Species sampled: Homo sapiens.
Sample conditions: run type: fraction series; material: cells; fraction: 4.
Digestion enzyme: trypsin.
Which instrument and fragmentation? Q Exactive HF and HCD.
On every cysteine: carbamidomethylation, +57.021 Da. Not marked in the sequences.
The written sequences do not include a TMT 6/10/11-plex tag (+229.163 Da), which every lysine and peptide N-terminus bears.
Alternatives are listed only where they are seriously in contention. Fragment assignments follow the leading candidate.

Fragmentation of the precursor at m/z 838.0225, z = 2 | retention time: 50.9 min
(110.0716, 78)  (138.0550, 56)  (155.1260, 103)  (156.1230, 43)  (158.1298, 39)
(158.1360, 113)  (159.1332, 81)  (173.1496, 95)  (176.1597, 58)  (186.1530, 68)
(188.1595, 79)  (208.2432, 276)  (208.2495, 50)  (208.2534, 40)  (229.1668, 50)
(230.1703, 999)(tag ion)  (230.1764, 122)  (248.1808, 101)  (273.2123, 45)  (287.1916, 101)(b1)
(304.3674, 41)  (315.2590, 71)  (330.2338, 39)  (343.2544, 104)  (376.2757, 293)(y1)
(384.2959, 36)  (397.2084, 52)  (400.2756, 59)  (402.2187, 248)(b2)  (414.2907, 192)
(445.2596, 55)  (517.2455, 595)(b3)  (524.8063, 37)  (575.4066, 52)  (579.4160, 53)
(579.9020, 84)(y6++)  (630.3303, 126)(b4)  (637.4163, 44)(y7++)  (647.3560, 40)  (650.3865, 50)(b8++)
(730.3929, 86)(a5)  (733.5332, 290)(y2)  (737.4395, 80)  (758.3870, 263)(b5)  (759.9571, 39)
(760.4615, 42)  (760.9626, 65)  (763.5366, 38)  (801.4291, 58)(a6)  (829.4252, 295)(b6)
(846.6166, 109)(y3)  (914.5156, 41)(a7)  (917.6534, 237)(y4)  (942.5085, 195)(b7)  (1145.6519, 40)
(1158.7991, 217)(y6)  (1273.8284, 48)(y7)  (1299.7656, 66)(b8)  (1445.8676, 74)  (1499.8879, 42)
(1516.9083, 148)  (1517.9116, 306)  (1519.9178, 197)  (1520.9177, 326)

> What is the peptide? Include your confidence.
GDDLQAIKK
Confidence: 99%

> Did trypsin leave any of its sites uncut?
1 found, after K8.

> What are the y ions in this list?
y1, y2, y3, y4, y6 and y7.